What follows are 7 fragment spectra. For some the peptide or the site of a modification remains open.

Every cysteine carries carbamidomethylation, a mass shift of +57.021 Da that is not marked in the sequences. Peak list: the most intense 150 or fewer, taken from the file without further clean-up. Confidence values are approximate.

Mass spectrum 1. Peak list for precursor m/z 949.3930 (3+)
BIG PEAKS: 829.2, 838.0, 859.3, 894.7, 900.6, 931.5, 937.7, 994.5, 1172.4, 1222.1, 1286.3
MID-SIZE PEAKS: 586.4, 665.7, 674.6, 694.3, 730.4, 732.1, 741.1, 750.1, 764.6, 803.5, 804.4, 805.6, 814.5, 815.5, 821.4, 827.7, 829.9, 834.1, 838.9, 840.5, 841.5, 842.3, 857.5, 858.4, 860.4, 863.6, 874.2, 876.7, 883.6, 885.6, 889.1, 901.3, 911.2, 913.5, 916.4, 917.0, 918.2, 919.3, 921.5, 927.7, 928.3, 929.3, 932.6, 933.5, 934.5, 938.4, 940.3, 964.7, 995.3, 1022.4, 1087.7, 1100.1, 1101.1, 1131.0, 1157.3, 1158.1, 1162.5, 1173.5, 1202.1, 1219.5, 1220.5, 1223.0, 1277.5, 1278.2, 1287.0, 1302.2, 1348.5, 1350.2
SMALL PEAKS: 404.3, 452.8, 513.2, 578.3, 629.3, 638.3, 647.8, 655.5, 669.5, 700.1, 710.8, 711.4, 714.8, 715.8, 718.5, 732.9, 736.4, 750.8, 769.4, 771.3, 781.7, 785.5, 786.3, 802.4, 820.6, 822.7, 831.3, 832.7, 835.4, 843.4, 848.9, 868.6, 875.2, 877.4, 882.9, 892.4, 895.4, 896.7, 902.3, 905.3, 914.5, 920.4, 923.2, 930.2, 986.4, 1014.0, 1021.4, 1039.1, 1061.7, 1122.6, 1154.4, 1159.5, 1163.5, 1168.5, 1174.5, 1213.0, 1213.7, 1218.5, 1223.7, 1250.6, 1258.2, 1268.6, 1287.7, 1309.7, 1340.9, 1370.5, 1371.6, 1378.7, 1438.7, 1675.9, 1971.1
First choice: GRENESGESPEPTQEGN(deam)EDRNEQQE
Conf.: 0.90
Not ruled out: GRENESGESPEPTQEGNEDRN(deam)EQQE, probability 0.05
Precursor error: +2.3 ppm
Measured neutral mass: 2845.157 Da
Order not fixed by the main ion series: G1-E5, S6-E8, S9-E11, P12-T13, N17-E18, R20-N21
Fragment annotation (best match): 750.1 b14²⁺, 803.5 y6, 814.5 b15²⁺, 838.0 y14²⁺, 859.3 b8, 860.4 b8 M+1, 900.6 b17²⁺ or b24³⁺, 918.2 y7, 919.3 y7 M+1, 928.3 b9-H2O, 994.5 y17²⁺, 1022.4 b19²⁺, 1131.0 y20²⁺, 1154.4 b11-H2O, 1157.3 b21²⁺, 1162.5 y9, 1163.5 y9 M+1, 1172.4 b11, 1173.5 b11 M+1, 1219.5 y10, 1220.5 y10 M+1, 1222.1 b22²⁺, 1286.3 b23²⁺, 1348.5 y11, 1350.2 b24²⁺, 1370.5 b13, 1371.6 b13 M+1

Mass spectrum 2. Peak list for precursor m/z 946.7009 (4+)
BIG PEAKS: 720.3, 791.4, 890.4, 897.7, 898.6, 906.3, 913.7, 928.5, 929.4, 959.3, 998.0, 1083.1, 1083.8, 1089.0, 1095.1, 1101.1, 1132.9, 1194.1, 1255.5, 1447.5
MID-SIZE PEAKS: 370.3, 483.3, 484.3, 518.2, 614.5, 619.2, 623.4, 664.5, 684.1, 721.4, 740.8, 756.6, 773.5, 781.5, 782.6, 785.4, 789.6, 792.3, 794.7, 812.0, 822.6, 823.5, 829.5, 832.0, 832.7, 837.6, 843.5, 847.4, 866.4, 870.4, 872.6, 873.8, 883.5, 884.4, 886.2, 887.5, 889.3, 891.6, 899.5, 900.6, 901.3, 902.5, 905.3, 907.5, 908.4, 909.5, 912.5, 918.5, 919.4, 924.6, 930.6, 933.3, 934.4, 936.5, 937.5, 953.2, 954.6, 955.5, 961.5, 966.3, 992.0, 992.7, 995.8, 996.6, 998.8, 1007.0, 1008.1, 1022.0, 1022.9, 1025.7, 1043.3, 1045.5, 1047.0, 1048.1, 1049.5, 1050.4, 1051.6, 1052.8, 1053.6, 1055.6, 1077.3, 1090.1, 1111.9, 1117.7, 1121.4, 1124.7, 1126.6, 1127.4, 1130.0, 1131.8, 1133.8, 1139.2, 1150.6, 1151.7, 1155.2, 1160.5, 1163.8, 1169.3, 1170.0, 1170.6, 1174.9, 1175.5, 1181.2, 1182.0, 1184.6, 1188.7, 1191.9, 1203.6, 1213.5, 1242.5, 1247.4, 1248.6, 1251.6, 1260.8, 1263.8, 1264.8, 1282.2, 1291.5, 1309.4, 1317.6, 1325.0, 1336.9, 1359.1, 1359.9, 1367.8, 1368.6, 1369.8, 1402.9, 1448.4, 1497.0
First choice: LQQIPQEIVTLN(deam)EDDDEQLSHDSSSAVATTNEAGK
Conf.: 0.65
Not ruled out: LQQIPQEIVTLNEDDDEQLSHDSSSAVATTNEAGK as its M+1 isotope, probability 0.20
Measured neutral mass: 3782.774 Da
Fragment annotation (best match): 370.3 b3, 483.3 b4, 484.3 b4 M+1, 518.2 y5, 619.2 y6, 720.3 y7, 721.4 y7 M+1, 781.5 y16²⁺, 791.4 y8, 792.3 y8 M+1, 837.6 b7, 890.4 y9, 891.6 y9 M+1, 961.5 y10, 966.3 y19²⁺, 1049.5 b9, 1050.4 b9 M+1, 1055.6 b18²⁺, 1111.9 b19²⁺, 1139.2 y22²⁺ or y32³⁺, 1150.6 b10, 1151.7 b10 M+1, 1203.6 y23²⁺, 1263.8 b11, 1264.8 b11 M+1, 1317.6 y25²⁺, 1447.5 b26²⁺

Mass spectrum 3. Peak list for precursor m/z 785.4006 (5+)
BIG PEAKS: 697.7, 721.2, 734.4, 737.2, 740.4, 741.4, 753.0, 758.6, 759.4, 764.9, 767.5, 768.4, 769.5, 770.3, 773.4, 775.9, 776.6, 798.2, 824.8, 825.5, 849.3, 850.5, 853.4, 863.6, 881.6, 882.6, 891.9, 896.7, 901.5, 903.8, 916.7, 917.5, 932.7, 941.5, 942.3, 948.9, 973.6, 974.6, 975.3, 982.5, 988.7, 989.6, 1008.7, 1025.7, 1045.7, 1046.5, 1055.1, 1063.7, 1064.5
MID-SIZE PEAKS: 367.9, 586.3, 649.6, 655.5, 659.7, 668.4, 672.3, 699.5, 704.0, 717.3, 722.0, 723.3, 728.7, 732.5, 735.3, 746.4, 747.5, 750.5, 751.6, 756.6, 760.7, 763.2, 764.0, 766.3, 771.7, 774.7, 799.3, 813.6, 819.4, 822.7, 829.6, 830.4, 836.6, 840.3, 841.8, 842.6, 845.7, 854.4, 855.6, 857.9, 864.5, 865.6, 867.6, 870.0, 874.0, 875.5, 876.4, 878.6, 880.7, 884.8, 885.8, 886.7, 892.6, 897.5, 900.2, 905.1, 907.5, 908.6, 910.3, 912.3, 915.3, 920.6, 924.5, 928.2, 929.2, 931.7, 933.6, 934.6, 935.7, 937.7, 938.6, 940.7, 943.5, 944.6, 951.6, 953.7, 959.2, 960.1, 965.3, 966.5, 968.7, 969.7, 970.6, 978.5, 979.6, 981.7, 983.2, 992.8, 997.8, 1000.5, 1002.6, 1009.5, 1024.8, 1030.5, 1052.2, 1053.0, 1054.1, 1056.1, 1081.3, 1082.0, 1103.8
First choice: IGGILANEMTVDDAALHAAIIAINEAIDKEDPEETMK as its M+1 isotope
Conf.: 0.85
Measured neutral mass: 3921.967 Da (M+1 peak)
Order not fixed by the main ion series: I1-M9, V11-A19, I23-K29, P32-K37
Fragment annotation: 734.4 y6, 735.3 y6 M+1, 849.3 y7, 932.7 b19²⁺, 978.5 y8, 982.5 b29³⁺ or b10-H2O, 1000.5 b10, 1008.7 y28³⁺, 1045.7 b21²⁺, 1081.3 b22²⁺

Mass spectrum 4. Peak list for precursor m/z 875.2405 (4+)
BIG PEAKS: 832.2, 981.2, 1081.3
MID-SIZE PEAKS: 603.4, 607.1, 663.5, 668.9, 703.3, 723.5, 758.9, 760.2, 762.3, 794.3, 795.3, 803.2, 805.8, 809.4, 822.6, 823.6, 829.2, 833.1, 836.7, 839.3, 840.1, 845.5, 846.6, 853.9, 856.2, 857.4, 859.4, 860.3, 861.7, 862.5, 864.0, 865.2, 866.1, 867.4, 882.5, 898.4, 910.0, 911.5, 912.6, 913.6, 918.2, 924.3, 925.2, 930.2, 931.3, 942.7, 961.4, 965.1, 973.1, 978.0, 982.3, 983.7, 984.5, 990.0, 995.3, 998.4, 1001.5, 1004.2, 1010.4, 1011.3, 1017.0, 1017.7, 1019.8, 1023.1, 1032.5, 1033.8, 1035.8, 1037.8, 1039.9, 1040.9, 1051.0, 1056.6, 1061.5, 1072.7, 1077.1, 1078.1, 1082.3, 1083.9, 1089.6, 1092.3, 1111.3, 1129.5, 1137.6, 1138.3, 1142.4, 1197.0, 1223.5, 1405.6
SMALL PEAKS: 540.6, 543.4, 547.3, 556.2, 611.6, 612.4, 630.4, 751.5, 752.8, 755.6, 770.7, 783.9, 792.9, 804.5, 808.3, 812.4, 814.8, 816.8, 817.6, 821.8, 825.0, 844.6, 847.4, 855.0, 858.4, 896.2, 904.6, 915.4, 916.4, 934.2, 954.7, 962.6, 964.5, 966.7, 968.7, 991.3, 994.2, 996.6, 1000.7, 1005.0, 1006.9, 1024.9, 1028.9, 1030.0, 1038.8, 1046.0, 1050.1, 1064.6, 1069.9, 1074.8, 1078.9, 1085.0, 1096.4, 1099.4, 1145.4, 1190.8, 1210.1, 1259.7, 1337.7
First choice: TFTTDDLSQTLLSLNLAPSAVLIAVPGKPSVISK as its M+1 isotope
Conf.: 0.80
Not ruled out: TFTTDDLSQTLLSLN(deam)LAPSAVLIAVPGKPSVISK, probability 0.10
Measured neutral mass: 3496.933 Da (M+1 peak)
Fragment annotation (best match): 630.4 y6, 794.3 b7, 832.2 y17²⁺, 912.6 y9, 918.2 b17²⁺, 924.3 y19²⁺, 981.2 y20²⁺, 1037.8 y21²⁺, 1081.3 y22²⁺, 1083.9 y32³⁺, 1137.6 y23²⁺, 1223.5 b11

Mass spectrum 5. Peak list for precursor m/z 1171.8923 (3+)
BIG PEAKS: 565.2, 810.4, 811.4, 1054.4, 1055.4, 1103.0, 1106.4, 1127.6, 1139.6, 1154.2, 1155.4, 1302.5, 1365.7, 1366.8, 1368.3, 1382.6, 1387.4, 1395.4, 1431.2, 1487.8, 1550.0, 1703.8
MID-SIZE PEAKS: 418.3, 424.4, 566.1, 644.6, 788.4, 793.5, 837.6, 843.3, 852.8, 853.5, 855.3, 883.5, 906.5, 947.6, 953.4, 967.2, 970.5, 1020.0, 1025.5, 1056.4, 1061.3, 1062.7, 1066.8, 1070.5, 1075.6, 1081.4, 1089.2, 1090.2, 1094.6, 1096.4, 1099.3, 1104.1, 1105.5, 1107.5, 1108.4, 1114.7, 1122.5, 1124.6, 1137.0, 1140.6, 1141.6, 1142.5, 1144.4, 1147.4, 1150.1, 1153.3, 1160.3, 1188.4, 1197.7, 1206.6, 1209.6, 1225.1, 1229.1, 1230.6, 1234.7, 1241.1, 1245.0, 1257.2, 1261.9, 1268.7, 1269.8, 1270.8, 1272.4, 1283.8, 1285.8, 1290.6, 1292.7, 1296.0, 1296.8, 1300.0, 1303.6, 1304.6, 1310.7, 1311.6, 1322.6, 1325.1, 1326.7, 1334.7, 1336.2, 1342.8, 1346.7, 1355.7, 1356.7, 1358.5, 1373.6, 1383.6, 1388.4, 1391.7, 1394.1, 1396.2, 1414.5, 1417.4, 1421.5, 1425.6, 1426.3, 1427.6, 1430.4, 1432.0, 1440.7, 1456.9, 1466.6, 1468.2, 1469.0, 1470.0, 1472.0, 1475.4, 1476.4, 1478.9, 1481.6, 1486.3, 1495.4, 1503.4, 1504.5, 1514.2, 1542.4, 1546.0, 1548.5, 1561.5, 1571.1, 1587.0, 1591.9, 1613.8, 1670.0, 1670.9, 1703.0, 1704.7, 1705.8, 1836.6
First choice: VLQTVLAGEEVYSTEGQN(deam)LVNDVTCEVFENR
Conf.: 0.65
Not ruled out: VLQTVLAGEEVYSTEGQ(deam)NLVNDVTCEVFENR, probability 0.20
Measured neutral mass: 3512.655 Da
Fragment annotation (best match): 565.2 y4, 566.1 y4 M+1, 810.4 b15²⁺, 953.4 y7, 1054.4 y8, 1066.8 b20²⁺, 1106.4 y19²⁺, 1139.6 b11, 1140.6 b11 M+1, 1153.3 y9, 1230.6 b23²⁺, 1268.7 y10, 1269.8 y10 M+1, 1302.5 y22²⁺ or b12, 1366.8 y23²⁺, 1382.6 y11, 1383.6 y11 M+1, 1395.4 y24²⁺, 1475.4 b27²⁺, 1481.6 y12

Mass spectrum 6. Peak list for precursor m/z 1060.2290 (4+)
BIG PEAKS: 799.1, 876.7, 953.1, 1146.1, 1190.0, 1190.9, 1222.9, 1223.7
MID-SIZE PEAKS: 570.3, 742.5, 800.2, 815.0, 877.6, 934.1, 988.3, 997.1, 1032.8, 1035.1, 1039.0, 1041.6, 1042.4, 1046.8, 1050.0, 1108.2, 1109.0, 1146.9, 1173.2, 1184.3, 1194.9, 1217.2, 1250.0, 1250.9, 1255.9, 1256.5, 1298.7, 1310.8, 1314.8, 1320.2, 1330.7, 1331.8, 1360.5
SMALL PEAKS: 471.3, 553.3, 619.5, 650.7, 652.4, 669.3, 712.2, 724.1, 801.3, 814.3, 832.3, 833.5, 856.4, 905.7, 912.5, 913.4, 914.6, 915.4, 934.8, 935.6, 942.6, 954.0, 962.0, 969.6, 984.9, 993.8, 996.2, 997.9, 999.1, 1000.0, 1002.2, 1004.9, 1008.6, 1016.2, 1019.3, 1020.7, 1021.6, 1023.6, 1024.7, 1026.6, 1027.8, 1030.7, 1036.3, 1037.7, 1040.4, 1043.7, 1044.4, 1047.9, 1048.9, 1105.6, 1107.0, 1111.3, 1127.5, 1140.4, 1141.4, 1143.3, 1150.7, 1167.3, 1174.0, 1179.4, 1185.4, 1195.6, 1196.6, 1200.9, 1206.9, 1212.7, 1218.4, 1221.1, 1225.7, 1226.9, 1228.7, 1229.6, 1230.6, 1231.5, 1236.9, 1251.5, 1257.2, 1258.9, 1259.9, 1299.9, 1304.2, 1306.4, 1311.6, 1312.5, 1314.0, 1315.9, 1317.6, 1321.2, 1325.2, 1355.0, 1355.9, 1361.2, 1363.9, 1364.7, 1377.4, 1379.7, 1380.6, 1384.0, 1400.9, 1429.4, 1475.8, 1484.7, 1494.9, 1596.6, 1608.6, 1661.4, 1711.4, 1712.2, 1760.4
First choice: VGEGQVVMNCCM(ox)GGDWGEEEREDIPSPLANREPFEVK as its M+1 isotope
Conf.: 0.65
Not ruled out: VGEGQVVM(ox)NCCMGGDWGEEEREDIPSPLANREPFEVK as its M+1 isotope, probability 0.35
Measured neutral mass: 4236.887 Da (M+1 peak)
Fragment annotation (best match): 471.3 b5, 570.3 b6, 619.5 y5, 669.3 b7, 799.1 y14²⁺, 876.7 y22³⁺, 953.1 y25³⁺, 1190.0 b21-H2O²⁺, 1256.5 y32³⁺

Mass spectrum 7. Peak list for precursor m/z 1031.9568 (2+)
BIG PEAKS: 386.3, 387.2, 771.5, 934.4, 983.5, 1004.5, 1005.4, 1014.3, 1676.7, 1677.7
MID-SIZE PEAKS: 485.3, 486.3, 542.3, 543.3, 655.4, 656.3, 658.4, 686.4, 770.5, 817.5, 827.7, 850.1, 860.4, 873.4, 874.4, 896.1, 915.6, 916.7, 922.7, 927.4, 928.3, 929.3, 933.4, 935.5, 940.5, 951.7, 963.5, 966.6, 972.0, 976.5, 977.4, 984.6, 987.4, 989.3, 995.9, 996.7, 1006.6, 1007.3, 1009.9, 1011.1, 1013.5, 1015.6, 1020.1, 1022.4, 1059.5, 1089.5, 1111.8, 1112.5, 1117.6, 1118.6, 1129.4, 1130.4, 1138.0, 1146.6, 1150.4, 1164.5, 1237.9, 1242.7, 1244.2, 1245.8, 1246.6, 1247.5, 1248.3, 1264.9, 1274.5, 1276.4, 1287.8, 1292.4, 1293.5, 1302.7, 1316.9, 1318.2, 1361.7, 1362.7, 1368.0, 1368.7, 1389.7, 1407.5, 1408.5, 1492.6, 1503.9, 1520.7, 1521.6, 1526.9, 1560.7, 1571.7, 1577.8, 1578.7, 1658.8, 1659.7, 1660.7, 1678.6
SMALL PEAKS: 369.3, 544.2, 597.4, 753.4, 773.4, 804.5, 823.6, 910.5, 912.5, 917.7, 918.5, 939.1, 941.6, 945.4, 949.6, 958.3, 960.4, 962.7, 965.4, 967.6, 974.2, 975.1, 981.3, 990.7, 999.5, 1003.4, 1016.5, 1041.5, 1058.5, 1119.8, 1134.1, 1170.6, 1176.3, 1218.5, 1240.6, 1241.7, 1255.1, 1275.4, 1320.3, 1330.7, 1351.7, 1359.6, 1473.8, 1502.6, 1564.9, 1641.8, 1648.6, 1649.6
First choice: YYDEMNELAYDLGVPN(deam)R
Conf.: 0.90
Precursor error: +0.0 ppm
Measured neutral mass: 2061.899 Da
Order not fixed by the main ion series: Y1-M5, P15-R17
Fragment annotation: 387.2 y3, 543.3 y5, 544.2 y5 M+1, 656.3 y6, 753.4 y7-H2O, 771.5 y7, 927.4 b7-H2O, 934.4 y8, 935.5 y8 M+1, 945.4 b7, 987.4 y9-H2O, 1005.4 y9, 1006.6 y9 M+1, 1058.5 b8, 1112.5 b9-NH3, 1118.6 y10, 1129.4 b9, 1247.5 y11, 1274.5 b10-H2O, 1275.4 b10-H2O M+1, 1292.4 b10, 1293.5 b10 M+1, 1361.7 y12, 1362.7 y12 M+1, 1407.5 b11, 1408.5 b11 M+1, 1502.6 b12-H2O, 1520.7 b12, 1521.6 b12 M+1, 1560.7 b13-NH3, 1577.8 b13, 1658.8 b14-H2O, 1659.7 b14-NH3, 1660.7 b14-NH3 M+1, 1676.7 b14, 1677.7 b14 M+1

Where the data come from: This one is from Magallana gigas. The protein sample was treated with trypsin for digestion. Fragment tolerance: 0.5 m/z.